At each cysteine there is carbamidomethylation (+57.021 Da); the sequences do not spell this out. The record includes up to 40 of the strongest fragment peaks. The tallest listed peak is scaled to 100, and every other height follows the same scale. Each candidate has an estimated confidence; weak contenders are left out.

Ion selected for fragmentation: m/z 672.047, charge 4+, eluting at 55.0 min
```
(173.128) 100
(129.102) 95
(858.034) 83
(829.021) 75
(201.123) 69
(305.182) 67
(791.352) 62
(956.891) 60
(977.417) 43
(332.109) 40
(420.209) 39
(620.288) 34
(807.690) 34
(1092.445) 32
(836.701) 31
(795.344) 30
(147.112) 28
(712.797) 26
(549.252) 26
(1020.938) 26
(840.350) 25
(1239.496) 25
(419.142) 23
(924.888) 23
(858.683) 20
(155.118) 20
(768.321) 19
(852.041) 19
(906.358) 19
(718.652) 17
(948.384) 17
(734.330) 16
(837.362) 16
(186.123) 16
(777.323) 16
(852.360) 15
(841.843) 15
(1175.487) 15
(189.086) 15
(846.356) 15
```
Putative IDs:
1. LSTDDLKTEEEGKM(+15.99)DGEGNAEDGTK, 0.99
Modifications: oxidation on M14
Intensity explained: 84%
Bond coverage: 19 of 24
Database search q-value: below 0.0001
Source protein: Sodium channel regulatory subunit beta-2 (Scn2b, Q56A07)
Location: 191-215
Organism: Mus musculus
Ions assigned:
ion	m/z
y1	147.11
y3	305.18
y4	420.21
y5	549.25
y6	620.29
y7	734.33
y8	791.35
y10	977.42
y11	1092.45
y14++	712.80
y15++	777.32
y16++	841.84
y17++	906.36
y18++	956.89
y19++	1020.94
y20+++	718.65
y22+++	795.34
y23+++	829.02
y24+++	858.03
b2	201.12
y1-H2O	129.10
y12-CH4SO	1175.49
y15-H2O++	768.32
y18-CH4SO++	924.89
y18-NH3++	948.38
a2	173.13
internal GK	186.12
internal ST	189.09
internal TDD	332.11
internal STDD	419.14

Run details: The biological material was derived from Mus musculus. Sample conditions: genotype: wild type; material: forebrain; extract: integral membrane fraction (carbonate-extracted); time: adult. The proteins had been digested by trypsin.